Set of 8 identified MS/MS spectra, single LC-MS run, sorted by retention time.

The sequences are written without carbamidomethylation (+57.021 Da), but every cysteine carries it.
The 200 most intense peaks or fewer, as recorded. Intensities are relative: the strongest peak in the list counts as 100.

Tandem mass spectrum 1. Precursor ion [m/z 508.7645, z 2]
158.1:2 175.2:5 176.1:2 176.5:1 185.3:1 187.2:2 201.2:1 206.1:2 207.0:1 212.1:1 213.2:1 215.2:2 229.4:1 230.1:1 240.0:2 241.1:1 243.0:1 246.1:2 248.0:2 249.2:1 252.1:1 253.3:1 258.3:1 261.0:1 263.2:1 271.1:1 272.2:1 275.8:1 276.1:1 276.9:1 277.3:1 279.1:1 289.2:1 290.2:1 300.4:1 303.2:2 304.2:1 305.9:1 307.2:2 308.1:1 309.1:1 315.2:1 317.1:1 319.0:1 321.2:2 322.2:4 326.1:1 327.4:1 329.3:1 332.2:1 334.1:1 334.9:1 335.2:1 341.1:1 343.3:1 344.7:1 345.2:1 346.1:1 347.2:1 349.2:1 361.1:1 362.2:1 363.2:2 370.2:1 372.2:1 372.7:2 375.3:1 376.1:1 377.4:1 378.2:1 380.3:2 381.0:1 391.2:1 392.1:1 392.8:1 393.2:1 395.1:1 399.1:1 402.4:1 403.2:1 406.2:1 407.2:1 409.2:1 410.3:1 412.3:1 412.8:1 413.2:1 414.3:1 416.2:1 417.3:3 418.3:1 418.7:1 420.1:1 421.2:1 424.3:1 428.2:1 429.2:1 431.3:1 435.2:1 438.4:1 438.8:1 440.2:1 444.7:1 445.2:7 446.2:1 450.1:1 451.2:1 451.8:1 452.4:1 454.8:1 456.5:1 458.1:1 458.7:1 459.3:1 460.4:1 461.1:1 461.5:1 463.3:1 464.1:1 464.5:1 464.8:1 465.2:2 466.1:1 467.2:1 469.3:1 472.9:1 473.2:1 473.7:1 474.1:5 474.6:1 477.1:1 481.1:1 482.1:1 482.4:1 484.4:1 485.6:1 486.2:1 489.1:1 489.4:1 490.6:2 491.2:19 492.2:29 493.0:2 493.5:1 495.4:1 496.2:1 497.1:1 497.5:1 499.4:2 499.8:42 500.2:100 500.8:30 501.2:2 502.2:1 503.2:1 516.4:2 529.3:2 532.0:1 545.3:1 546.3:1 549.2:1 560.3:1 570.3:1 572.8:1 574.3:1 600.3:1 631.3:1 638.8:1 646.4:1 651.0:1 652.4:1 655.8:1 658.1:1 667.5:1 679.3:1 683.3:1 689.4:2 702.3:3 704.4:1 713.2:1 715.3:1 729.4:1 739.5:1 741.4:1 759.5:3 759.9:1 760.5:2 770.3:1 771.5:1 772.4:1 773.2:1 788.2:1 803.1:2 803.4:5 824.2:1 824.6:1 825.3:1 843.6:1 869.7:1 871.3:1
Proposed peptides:
#1 QEGWVNKR (99%)
Elemental formula: C44H69N15O13
Protein match: peptidylprolyl isomerase (AB1Y20_022100, A0AB34JHT7)
Taxon: Prymnesium parvum
Fragment assignments:
y_1	175.2
y_3	417.3
y_5	702.3
y_6	759.5
y_4-NH3	499.4
parent-H2O^2	499.8
y_3 13C	418.3

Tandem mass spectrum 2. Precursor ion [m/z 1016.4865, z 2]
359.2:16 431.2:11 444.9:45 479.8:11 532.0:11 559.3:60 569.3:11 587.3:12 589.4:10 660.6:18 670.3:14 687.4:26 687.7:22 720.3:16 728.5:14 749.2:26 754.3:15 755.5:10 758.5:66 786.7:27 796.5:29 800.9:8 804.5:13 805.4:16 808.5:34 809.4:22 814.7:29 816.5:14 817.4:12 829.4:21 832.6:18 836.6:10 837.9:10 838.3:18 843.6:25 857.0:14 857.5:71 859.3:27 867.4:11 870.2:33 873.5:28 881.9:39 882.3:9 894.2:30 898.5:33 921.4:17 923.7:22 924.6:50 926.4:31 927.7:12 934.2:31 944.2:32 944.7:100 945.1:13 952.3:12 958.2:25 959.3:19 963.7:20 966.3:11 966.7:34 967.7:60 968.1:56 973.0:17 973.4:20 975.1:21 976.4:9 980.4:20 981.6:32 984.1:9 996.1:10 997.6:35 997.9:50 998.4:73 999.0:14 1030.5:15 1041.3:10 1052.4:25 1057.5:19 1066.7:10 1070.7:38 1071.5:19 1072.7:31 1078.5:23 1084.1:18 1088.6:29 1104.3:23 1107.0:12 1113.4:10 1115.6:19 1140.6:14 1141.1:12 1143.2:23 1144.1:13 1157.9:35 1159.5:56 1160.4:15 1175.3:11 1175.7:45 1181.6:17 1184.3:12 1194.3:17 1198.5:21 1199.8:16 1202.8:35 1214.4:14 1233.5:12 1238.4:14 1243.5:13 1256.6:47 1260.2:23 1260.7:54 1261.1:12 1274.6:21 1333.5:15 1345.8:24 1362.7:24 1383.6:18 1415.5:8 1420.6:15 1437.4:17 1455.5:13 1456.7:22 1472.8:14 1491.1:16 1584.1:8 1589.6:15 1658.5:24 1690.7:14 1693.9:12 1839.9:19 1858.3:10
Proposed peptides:
#1 AAQATGSGQTSQSVAQQQQR (99%)
Elemental formula: C79H134N30O33
Protein match: Formin-like protein (AB1Y20_001360, A0AB34KBH9)
Taxon: Prymnesium parvum
Fragment assignments:
y_3	431.2
y_4	559.3
y_5	687.4
y_6	758.5
y_7	857.5
y_8	944.7
y_9	1072.7
y_10	1159.5
y_11	1260.7
y_17^2	881.9
b_7	587.3
b_10	873.5
b_12	1088.6
b_13	1175.7
b_14	1274.6
b_15	1345.8
b_7-H2O	569.3
b_9-H2O	754.3
b_14-H2O	1256.6
b_16-NH3	1456.7
b_17-H2O	1584.1
b_19-H2O	1839.9
y_10 13C	1160.4

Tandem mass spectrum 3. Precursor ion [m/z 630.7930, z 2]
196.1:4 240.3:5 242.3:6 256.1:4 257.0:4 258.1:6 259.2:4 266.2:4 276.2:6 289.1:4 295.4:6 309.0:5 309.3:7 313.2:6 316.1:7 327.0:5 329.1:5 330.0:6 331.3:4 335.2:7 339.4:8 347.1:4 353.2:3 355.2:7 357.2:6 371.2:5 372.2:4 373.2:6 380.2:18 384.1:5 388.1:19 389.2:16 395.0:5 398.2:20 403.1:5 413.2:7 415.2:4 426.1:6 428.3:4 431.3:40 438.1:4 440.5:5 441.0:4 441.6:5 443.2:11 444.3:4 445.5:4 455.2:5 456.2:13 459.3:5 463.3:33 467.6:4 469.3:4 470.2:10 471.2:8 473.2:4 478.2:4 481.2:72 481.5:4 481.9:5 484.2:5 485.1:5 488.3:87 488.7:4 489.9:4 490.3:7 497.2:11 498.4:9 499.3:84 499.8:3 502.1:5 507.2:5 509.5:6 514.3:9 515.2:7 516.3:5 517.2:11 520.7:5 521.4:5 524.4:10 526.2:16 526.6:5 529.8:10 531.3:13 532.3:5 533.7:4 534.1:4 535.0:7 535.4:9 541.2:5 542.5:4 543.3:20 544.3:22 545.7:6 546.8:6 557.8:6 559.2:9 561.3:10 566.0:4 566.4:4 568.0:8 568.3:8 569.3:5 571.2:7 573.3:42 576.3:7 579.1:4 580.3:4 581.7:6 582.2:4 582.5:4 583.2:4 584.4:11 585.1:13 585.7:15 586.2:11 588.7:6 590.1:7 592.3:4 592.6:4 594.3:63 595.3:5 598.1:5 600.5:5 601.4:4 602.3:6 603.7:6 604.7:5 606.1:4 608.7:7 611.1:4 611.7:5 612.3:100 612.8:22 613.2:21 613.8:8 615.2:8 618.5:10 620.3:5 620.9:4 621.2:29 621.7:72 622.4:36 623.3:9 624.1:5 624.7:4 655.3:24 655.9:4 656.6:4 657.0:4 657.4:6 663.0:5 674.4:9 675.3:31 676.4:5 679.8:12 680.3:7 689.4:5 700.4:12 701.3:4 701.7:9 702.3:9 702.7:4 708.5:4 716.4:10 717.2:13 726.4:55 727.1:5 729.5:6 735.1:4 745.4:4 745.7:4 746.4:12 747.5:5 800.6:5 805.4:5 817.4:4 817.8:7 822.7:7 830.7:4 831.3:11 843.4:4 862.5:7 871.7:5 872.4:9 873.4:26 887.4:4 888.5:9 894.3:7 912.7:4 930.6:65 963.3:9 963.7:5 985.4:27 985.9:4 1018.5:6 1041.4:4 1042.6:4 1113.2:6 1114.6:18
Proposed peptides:
#1 DSQGFAEHIEK (99%)
Elemental formula: C54H81N15O20
Protein match: Choline/carnitine acyltransferase domain-containing protein (AB1Y20_015425, A0AB34JX45)
Taxon: Prymnesium parvum
Fragment assignments:
y_2	276.2
y_3	389.2
y_4	526.2
y_5	655.3
y_6	726.4
y_7	873.4
y_8	930.6
y_9^2	529.8
y_10^2	573.3
b_4	388.1
b_8	872.4
b_9	985.4
b_10	1114.6
b_5-H2O	517.2
b_7-H2O	717.2
parent-H2O^2	621.7

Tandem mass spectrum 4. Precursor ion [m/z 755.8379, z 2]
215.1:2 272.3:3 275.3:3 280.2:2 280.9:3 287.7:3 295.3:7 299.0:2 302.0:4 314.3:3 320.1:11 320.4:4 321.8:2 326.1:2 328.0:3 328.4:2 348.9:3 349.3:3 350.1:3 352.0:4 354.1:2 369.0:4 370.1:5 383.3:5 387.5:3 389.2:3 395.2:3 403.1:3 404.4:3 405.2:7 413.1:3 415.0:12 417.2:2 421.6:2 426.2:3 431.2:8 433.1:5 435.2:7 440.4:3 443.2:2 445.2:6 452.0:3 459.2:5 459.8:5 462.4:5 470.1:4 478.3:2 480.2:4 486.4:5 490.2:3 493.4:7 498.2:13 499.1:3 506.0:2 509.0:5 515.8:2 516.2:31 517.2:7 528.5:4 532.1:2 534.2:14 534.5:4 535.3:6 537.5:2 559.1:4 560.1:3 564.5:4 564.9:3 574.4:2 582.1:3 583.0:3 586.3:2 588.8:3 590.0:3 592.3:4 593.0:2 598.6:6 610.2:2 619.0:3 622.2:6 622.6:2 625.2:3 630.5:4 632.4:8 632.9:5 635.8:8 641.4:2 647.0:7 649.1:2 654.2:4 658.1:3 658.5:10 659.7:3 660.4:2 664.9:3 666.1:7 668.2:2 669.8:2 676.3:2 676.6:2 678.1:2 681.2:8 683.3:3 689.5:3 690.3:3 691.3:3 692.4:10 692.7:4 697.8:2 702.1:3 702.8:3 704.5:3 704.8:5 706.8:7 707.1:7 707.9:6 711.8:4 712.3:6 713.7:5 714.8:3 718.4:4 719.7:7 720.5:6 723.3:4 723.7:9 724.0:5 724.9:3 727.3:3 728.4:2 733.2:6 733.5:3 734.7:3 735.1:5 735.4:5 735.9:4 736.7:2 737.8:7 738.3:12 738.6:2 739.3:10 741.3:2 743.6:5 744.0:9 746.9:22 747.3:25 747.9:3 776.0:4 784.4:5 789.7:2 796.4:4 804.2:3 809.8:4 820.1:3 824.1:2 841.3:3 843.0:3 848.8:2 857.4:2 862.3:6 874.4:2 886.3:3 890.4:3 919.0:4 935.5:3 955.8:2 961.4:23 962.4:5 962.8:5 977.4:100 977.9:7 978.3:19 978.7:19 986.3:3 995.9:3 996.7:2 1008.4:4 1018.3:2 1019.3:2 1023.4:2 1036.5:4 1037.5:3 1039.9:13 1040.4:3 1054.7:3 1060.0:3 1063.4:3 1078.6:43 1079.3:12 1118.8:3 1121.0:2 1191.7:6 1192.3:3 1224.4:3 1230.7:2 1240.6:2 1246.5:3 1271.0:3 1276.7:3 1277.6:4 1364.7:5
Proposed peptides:
#1 SMTLTPEEEAQM(ox)K (99%)
Elemental formula: C61H103N15O25S2
Protein match: ABC transporter domain-containing protein (AB1Y20_015341, A0AB34K0K0)
Taxon: Prymnesium parvum
Fragment assignments:
y_5	622.2
y_8	977.4
y_9	1078.6
b_3	320.1
b_4	433.1
b_5	534.2
b_9	1018.3
b_4-H2O	415.0
b_5-H2O	516.2
parent-H2O^2	746.9
b_5-H2O 13C	517.2

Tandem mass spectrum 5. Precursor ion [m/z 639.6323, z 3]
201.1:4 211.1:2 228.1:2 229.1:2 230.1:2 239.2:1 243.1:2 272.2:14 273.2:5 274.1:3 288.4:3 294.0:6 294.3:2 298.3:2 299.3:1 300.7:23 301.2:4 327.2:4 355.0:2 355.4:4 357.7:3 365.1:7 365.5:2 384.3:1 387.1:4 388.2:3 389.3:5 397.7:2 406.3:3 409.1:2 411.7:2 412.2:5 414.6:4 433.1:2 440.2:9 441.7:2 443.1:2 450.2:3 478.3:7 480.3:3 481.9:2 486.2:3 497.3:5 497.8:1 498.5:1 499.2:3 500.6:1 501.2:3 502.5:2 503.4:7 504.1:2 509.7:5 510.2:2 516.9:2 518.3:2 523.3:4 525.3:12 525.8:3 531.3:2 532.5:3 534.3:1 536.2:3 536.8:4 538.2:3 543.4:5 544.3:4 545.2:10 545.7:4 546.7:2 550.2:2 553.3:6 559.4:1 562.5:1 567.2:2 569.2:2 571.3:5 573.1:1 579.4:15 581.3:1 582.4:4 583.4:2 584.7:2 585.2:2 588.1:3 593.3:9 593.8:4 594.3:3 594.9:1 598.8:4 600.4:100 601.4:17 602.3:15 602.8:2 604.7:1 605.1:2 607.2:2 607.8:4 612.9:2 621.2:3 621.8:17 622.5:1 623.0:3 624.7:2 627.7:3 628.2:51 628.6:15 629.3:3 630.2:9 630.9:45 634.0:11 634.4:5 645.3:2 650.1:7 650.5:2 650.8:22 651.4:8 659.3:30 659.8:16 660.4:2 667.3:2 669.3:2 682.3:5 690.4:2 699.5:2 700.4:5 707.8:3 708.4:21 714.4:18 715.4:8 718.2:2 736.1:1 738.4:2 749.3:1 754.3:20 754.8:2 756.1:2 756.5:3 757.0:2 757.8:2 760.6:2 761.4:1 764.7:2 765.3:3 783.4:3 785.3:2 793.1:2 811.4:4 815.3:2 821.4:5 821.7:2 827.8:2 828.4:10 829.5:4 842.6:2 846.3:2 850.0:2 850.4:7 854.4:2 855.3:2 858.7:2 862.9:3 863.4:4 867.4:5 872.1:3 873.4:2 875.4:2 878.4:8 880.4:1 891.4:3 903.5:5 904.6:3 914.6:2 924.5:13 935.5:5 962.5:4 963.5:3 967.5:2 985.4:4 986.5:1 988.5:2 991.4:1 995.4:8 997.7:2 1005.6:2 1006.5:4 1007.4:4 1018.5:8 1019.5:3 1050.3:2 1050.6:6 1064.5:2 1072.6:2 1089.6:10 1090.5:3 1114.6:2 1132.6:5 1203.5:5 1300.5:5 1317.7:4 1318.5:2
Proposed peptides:
#1 SLMAHESFDANNPNTLR (99%)
Elemental formula: C80H125N25O28S
Protein match: Aminopeptidase N (AB1Y20_008908, A0AB34K2L6)
Taxon: Prymnesium parvum
Fragment assignments:
y_2	288.4
y_3	389.3
y_4	503.4
y_5	600.4
y_5^2	300.7
y_6	714.4
y_7	828.4
b_2	201.1
b_8	903.5
b_9	1018.5
b_10	1089.6
b_10^2	545.2
b_11	1203.5
b_12	1317.7
b_12^2	659.3
b_11-H2O^2	593.3
parent-H2O^3	634.0
y_5 13C	601.4
y_6 13C	715.4
y_7 13C	829.5
b_8 13C	904.6
b_9 13C	1019.5
b_10 13C	1090.5
b_12 13C	1318.5

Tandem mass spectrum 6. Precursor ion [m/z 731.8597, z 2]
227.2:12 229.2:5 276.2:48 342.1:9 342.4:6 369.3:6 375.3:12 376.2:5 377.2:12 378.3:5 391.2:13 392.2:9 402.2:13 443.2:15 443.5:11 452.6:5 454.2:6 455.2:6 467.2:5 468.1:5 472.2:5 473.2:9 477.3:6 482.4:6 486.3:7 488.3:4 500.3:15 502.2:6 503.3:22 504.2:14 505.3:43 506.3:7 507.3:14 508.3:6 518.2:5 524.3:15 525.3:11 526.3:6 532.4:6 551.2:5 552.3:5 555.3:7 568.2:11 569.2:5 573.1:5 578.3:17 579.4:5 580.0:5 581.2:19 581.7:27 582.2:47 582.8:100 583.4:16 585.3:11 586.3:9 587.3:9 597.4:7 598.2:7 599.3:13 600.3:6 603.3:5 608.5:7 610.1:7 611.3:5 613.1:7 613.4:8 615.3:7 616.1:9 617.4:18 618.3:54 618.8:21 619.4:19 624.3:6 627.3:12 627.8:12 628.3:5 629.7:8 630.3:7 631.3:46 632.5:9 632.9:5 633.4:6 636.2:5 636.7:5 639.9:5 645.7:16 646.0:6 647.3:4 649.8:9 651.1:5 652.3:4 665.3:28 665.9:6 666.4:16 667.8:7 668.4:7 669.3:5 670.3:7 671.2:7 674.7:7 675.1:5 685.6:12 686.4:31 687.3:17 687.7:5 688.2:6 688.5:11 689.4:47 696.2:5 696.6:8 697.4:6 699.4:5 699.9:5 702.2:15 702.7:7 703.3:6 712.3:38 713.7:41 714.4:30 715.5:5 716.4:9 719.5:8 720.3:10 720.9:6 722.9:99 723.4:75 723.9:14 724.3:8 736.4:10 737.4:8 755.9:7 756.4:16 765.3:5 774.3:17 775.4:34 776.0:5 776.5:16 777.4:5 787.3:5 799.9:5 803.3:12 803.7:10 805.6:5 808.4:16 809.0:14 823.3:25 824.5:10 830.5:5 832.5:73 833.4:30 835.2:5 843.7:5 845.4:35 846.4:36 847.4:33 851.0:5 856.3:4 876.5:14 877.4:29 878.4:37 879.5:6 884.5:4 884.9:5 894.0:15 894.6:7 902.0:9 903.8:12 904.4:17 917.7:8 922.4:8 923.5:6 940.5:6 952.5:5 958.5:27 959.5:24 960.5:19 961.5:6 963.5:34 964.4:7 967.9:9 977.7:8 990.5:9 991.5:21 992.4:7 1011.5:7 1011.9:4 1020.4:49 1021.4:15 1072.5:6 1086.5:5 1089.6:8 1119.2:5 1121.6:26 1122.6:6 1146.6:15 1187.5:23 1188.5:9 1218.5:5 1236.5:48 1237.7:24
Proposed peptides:
#1 LLDTGMVDLNDTR (99%)
Elemental formula: C60H103N17O23S
Protein match: Ion transport domain-containing protein (AB1Y20_016059, A0AB34JZJ7)
Taxon: Prymnesium parvum
Fragment assignments:
y_2	276.2
y_3	391.2
y_4	505.3
y_5	618.3
y_7	832.5
y_8	963.5
y_9	1020.4
y_10	1121.6
y_11	1236.5
y_11^2	618.8
b_2	227.2
b_3	342.1
b_4	443.2
b_5	500.3
b_6	631.3
b_8	845.4
b_9	958.5
b_10	1072.5
b_11	1187.5
y_11-H2O	1218.5
b_7-H2O	712.3
b_9-H2O	940.5
parent-H2O^2	722.9
y_4 13C	506.3
b_6 13C	632.5
y_7 13C	833.4
y_8 13C	964.4
y_9 13C	1021.4
y_10 13C	1122.6
b_11 13C	1188.5
y_11 13C	1237.7

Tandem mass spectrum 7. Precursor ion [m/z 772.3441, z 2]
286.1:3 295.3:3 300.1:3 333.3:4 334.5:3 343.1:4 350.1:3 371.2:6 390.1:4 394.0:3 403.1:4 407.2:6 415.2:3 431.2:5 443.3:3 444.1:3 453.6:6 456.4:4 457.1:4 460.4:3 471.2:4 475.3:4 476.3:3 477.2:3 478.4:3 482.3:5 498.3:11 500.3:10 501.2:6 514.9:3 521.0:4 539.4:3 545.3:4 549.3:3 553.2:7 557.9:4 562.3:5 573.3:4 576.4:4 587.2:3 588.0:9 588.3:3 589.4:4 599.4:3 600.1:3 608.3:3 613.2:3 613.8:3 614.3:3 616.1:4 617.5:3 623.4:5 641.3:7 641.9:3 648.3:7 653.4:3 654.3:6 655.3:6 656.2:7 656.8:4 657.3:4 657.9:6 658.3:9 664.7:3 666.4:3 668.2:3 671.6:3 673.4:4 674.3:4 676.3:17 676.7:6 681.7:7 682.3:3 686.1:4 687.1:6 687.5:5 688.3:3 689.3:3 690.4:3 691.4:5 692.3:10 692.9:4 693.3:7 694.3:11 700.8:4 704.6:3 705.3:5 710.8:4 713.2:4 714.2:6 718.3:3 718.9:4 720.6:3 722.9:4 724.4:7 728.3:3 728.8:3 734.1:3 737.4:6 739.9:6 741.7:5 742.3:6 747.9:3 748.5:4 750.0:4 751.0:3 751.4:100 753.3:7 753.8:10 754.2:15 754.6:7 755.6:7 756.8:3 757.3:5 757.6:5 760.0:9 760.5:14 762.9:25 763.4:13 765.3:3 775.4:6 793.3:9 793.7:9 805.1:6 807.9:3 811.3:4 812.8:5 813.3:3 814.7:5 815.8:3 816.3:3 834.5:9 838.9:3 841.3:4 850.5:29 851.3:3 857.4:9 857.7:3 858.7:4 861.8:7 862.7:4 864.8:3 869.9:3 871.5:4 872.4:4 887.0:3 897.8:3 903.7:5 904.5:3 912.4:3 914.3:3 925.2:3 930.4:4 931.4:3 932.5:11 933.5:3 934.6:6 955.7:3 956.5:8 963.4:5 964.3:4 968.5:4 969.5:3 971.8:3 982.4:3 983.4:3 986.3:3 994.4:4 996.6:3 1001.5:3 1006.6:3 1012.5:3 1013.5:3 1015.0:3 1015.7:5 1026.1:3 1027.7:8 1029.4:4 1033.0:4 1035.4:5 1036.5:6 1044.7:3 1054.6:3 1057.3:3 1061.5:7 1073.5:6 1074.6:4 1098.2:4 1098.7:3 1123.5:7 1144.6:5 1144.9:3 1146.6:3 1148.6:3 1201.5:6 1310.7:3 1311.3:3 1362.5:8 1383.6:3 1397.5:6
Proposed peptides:
#1 SFDASWVPCM(ox)ISK (99%)
Elemental formula: C68H102N16O21S2
Protein match: Kinesin motor domain-containing protein (AB1Y20_009661, A0AB34K2N5)
Taxon: Prymnesium parvum
Fragment assignments:
y_5	654.3
y_6	751.4
y_7	850.5
y_8	1036.5
y_9	1123.5
b_6	694.3
b_7	793.3
b_4-H2O	403.1
b_6-H2O	676.3
b_8-H2O	872.4
parent-H2O^2	763.4
y_7 13C	851.3

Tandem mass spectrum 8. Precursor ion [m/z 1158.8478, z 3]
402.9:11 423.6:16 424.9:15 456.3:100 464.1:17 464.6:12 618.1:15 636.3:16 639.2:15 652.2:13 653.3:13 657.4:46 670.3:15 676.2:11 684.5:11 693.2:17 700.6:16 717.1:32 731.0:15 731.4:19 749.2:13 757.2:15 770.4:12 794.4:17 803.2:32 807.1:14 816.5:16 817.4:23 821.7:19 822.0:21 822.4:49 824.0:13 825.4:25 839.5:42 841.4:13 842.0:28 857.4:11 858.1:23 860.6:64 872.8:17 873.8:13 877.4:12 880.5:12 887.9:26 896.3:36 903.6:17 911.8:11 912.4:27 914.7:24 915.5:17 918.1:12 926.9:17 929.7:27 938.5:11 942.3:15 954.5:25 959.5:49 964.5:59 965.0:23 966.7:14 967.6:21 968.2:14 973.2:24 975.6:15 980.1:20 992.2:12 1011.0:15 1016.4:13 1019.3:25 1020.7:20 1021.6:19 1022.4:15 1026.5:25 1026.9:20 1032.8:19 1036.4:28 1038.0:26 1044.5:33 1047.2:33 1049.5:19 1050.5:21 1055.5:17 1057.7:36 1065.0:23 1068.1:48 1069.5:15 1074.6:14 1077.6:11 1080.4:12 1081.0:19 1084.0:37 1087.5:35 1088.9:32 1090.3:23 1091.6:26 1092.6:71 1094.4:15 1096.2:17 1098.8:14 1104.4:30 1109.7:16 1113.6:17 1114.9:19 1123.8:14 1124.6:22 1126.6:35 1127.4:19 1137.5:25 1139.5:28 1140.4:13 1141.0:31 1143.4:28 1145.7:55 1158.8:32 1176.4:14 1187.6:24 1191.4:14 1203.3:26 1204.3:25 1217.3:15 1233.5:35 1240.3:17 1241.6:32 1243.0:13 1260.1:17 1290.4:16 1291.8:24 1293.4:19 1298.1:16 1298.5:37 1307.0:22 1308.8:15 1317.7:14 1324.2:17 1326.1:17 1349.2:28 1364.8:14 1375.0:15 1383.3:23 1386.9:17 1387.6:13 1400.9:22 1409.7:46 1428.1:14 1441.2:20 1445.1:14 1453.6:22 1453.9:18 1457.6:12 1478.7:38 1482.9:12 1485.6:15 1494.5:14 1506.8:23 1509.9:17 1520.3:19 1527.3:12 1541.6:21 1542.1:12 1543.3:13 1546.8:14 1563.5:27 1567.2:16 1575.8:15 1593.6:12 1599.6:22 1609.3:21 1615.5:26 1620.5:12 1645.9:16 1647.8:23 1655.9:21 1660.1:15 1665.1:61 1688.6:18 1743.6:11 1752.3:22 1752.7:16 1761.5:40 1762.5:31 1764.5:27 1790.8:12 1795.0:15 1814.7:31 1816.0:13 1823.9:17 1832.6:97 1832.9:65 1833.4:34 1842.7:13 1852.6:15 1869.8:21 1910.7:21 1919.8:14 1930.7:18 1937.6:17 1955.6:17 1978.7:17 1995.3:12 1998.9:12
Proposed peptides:
#1 EEPTEAPAAGDEDDNGYAPEEEAQVEFQPLVK (90%)
Elemental formula: C149H220N36O60
Protein match: RanBD1 domain-containing protein (AB1Y20_021016, A0AB34JL32)
Taxon: Prymnesium parvum
Fragment assignments:
y_4	456.3
y_6	731.4
y_7	860.6
y_8	959.5
y_9	1087.5
y_17^2	967.6
y_20^2	1139.5
y_26^2	1409.7
y_27^2	1445.1
b_9	896.3
b_15	1541.6
b_17	1761.5
b_18	1832.6
b_21^2	1094.4
b_31^2	1665.1
b_6-H2O	639.2
y_28^2 or b_28^2	1509.9
b_17 13C	1762.5

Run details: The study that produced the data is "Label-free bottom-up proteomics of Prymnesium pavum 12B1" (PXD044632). Organism: Prymnesium parvum. Sample details: strain: 12B1; material: lyophilized cell pellet; extract: tryptic peptides (urea/SDS lysate). The peptides come from proteins digested with trypsin. Spectra were acquired by CID fragmentation; the instrument was Orbitrap Fusion. MS2 resolution: low (0.5 m/z tolerance).